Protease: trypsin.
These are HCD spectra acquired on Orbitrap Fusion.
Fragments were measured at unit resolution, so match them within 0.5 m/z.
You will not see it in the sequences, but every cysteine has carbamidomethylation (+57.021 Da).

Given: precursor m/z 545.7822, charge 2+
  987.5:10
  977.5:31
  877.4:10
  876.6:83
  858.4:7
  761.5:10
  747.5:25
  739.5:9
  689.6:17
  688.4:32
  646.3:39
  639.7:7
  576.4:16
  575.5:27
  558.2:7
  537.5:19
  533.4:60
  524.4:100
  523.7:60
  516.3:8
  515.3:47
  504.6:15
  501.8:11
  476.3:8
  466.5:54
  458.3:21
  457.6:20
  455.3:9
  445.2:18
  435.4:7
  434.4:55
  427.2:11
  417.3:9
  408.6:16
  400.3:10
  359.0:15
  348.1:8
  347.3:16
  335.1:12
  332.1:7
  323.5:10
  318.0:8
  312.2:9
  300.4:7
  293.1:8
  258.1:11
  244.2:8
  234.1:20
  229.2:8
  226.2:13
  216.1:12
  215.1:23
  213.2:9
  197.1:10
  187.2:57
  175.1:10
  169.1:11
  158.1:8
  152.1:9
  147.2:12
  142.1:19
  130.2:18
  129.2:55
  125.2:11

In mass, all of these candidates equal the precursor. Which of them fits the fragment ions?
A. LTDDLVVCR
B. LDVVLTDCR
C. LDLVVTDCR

Answer: A
Per candidate, the matched b and y ions number 12 for A, 5 for B and 4 for C.

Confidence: 99%
Peak labels:
175.1	y1
335.1	y2
434.4	y3
533.4	y4
646.3	y5
761.5	y6
876.6	y7
977.5	y8
215.1	b2
445.2	b4
558.2	b5
158.1	y1-NH3
318.0	y2-NH3
858.4	y7-H2O
197.1	b2-H2O
312.2	b3-H2O
427.2	b4-H2O
187.2	a2
417.3	y3-NH3 or a4
435.4	y3 isotope
877.4	y7 isotope